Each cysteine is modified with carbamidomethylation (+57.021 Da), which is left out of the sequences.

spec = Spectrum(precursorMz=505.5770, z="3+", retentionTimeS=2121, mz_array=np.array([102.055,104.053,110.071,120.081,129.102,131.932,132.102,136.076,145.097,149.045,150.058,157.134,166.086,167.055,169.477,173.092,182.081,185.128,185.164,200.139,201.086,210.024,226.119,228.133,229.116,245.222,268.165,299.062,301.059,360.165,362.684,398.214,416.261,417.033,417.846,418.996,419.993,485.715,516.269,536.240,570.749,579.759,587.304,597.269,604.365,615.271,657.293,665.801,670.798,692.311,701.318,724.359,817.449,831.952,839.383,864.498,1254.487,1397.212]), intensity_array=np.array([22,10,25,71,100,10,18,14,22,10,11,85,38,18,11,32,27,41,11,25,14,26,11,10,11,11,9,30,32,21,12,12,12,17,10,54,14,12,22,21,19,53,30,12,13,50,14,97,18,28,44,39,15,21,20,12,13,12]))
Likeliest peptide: LATASTMDHARHGF (confidence 99%)
Precursor mass error: -0.3 ppm
Explained intensity: 55%
Bonds covered: 12 of 13
From protein: Myelin basic protein (MBP, P02686)
Protein positions: 149-162
Taxon: Homo sapiens
Observed mass: 1513.709 Da
Peaks accounted for: y12^2+ (665.801), a2 (157.134), immonium F (120.081), y10^2+ (579.759), y11^2+ (615.271), y13^2+ (701.318), b2 (185.128), y6 (724.359), y1 (166.086), int AT (173.092), y5 (587.304), y13-H2O^2+ (692.311), immonium H (110.071), y4 (516.269), int AT-CO (145.097), y9^2+ (536.240), y3 (360.165), y7 (839.383), y10-H2O^2+ (570.749), y12-NH3^2+ (657.293), y6^2+ (362.684), y8^2+ (485.715), immonium M (104.053), b3-H2O (268.165)

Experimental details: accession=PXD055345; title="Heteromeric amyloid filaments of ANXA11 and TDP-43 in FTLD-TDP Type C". Species: Homo sapiens. The sample: material: prefrontal cortex, sarkosyl-insoluble filament extract; clinical group: FTLD-TDP type C; extract: sarkosyl-insoluble, chymotrypsin digest; fraction: 5. Digested with chymotrypsin. Instrument: Q Exactive Plus; fragmentation: HCD.